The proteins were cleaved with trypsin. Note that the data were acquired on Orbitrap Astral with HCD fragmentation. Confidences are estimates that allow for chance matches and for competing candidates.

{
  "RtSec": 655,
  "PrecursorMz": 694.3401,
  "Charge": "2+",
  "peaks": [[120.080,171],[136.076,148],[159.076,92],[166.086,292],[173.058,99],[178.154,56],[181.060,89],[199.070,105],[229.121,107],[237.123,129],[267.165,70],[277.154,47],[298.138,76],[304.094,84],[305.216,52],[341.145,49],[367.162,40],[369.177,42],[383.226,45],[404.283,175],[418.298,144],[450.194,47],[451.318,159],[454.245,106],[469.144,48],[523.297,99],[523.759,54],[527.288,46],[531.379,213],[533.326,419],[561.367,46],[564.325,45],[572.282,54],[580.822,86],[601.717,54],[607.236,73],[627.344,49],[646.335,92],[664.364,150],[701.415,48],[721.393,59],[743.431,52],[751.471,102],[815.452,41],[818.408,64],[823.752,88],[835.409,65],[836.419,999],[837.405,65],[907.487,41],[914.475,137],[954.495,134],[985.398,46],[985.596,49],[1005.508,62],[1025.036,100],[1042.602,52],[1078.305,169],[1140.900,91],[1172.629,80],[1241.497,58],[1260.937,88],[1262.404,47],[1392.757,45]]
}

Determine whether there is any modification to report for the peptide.
Yes. On the peptide: a TMTpro tag on the N-terminus.

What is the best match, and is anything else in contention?
[TMTpro]-VEMGDVESAF (99%)

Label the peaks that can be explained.
120.080,immonium F
166.086,y1
237.123,y2
304.094,int MGD
305.216,cleaved tag
404.283,b1
533.326,b2
664.364,b3
721.393,b4
818.408,b5-H2O
836.419,b5

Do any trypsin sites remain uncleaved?
Zero.